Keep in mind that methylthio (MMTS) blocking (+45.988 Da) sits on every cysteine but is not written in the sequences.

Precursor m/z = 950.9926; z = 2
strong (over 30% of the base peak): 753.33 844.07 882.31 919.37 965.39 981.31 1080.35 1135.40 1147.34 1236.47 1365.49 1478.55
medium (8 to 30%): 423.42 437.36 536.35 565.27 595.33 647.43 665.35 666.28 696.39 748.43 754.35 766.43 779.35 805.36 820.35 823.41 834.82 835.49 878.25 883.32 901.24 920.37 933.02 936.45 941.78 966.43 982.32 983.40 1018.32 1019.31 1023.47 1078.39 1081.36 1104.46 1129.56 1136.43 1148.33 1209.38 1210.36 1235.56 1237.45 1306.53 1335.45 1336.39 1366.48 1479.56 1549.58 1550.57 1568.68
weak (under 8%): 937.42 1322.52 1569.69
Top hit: TIHALETGLSVIACIGEK
Posterior probability: 99%
Elemental formula: C82H141N21O26S2
Theoretical neutral mass: 1899.9798 Da
Matched intensity: 53%
Cleavages seen: 13 of 17
From protein: Triosephosphate isomerase (BEMITA_LOCUS9604, A0A7S5HG25)
Observed mass: 1899.971 Da
Order taken from the database: T1-I2, C14-I15, G16-K18
Assignments: b5 536.35; y5 595.33; b6 665.35; y6 666.28; b7-H2O 748.43; b7 or y15-H2O(2+) 766.43; y7 779.35; b8-H2O 805.36; b8 823.41; y16(2+) 844.07; y8 878.25; b9 936.45; b9 M+1 937.42; prec-H2O(2+) 941.78; y9 965.39; y9 M+1 966.43; b10 1023.47; y10 1078.39; b11-H2O 1104.46; y11 1135.40; y11 M+1 1136.43; b12 1235.56; y12 1236.47; y12 M+1 1237.45; b13 1306.53; y13 1365.49; y13 M+1 1366.48; y14 1478.55; y14 M+1 1479.56; y15 1549.58; b15 1568.68; b15 M+1 1569.69

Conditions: Derived from Bemisia tabaci. The sample: material: whole adult insects; medium: cotton seedlings. Digestion was done with trypsin. Instrument: LTQ Orbitrap Velos. The fragment scans are low resolution (about ±0.5 m/z).